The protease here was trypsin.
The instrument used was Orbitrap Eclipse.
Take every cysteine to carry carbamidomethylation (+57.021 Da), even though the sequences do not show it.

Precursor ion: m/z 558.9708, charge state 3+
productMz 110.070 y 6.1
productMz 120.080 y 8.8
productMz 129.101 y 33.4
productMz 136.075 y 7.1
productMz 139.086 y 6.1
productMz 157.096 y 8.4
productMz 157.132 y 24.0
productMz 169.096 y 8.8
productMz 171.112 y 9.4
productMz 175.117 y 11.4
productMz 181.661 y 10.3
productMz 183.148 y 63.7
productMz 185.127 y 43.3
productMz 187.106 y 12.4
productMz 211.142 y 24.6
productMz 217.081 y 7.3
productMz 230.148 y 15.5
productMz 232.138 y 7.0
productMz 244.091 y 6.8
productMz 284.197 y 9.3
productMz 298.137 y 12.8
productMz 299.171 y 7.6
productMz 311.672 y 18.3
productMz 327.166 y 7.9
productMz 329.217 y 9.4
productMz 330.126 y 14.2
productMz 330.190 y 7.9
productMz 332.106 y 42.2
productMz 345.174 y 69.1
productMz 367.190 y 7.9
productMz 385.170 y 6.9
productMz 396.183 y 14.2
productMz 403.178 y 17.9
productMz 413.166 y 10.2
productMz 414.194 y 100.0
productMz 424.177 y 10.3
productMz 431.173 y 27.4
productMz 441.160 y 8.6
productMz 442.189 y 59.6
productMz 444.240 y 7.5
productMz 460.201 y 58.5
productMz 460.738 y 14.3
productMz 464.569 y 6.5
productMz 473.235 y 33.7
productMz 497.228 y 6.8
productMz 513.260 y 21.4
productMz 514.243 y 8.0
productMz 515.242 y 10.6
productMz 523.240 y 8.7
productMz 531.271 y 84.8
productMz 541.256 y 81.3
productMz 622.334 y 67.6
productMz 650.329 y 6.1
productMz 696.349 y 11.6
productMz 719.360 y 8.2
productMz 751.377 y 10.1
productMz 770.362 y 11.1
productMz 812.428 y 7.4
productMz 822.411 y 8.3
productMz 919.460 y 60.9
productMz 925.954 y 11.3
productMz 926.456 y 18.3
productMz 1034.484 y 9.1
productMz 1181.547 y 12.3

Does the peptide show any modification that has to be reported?
No modification to report.

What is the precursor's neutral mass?
1673.891 Da, the result of (m/z minus 1.00728) times 3.

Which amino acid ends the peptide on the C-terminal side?
Arginine, i.e. R.

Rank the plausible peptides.
IAVPLFDPAEPGHVGR
Confidence: 0.99

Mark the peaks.
Imm-H 110.070 | Imm-F 120.080 | a2 157.132 | y1 175.117 | b2 185.127 | y2 232.138 | b3 284.197 | int PAE 298.137 | y6^2 311.672 | y7-H2O^2 367.190 | y13^3 464.569 | int PLFD 473.235 | y6 622.334 | y13^2 696.349 | y7 751.377 | y8 822.411 | y9 919.460 | y10 1034.484 | y11 1181.547